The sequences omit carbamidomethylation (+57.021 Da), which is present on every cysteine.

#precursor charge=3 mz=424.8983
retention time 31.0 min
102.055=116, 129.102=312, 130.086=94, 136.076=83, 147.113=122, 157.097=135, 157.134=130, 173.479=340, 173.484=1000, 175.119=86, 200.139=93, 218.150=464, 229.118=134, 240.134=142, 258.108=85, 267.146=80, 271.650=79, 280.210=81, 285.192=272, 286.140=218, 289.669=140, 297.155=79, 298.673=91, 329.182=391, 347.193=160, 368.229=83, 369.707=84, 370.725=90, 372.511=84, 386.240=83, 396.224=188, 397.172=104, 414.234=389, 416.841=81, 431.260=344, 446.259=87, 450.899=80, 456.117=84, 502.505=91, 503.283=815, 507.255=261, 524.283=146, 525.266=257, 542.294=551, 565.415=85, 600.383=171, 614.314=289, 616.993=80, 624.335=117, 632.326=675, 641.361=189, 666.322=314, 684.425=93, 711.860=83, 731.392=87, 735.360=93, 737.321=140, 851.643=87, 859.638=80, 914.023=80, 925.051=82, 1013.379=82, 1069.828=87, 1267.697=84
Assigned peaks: 147.113 [y1], 218.150 [y2], 347.193 [y3], 446.259 [y4], 503.283 [y5], 632.326 [y6], 731.392 [y7], 285.192 [b3], 414.234 [b4], 542.294 [b5], 271.650 [b5++], 641.361 [b6], 129.102 [y1-H2O], 130.086 [y1-NH3], 200.139 [y2-H2O], 329.182 [y3-H2O], 614.314 [y6-H2O], 396.224 [b4-H2O], 524.283 [b5-H2O], 525.266 [b5-NH3], 624.335 [b6-NH3], 386.240 [a4], 157.097 [internal GV], 229.118 [internal VE], 258.108 [internal EQ], 286.140 [internal GVE], 102.055 [imm E]
Candidate peptides:
#1 KGVEQVEGVEAK [99%]
Modifications: none
Error: +0.7 ppm
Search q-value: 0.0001
Precursor neutral mass: 1271.673 Da

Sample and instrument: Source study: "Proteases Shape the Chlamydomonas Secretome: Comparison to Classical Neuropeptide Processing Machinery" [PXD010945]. Biological source: Chlamydomonas reinhardtii. The protease used was trypsin. The instrument was Orbitrap Fusion, and the fragmentation method was HCD.